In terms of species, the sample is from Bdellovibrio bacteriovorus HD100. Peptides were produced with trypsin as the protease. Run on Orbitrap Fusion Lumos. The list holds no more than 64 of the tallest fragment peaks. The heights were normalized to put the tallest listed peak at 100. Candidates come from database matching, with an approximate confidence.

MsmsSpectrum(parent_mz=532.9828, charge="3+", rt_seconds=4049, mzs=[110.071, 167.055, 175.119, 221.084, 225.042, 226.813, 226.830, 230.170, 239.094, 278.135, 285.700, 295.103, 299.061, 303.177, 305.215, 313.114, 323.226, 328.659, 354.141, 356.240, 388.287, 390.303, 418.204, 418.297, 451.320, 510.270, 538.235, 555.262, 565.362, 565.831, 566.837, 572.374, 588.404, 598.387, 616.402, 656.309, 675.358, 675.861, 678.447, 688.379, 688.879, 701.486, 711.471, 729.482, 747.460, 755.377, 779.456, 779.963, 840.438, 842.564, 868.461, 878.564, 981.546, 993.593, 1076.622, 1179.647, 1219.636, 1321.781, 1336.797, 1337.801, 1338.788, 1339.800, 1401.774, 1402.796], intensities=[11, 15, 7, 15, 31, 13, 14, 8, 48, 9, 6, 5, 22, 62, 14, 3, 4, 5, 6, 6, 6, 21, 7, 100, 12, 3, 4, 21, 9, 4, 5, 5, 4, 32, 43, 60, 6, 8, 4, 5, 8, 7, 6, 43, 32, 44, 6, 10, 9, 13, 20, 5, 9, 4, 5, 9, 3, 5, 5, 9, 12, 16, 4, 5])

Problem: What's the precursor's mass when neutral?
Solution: Take the m/z, subtract 1.00728, multiply what remains by 3, and you get 1595.927 Da.

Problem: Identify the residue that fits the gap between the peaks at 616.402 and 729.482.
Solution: The step is 113.080; leucine or isoleucine (L/I) has residue mass 113.084 and matches it.

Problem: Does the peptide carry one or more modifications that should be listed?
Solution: Yes, record a TMTpro tag on the N-terminus.

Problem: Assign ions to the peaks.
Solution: 175.119 y1 | 303.177 y2 | 418.204 y3 | 555.262 y4 | 278.135 y4^2 | 656.309 y5 | 328.659 y5^2 | 755.377 y6 | 868.461 y7 | 981.546 y8 | 1179.647 y10 | 418.297 b1 | 616.402 b3 | 729.482 b4 | 842.564 b5 | 538.235 y4-NH3 | 598.387 b3-H2O | 711.471 b4-H2O | 390.303 a1 | 588.404 a3 | 701.486 a4 | 354.141 int THD | 110.071 immonium H | 305.215 whole tag

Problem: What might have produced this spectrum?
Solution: (tmtpro)-IPTLLVTHDQR
Match probability: 99%

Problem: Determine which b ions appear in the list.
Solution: b1, b3, b4 and b5.

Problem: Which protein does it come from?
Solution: ABC-type thiamine transport protein, ATP-binding (thiQ, Q6MQ85), residues 180 to 190.

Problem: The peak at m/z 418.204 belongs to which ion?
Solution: Ion: y3. m/z: 418.204. Corresponds to the last 3 residues (DQR), charge 1+.

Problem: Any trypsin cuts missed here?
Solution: No missed cleavages.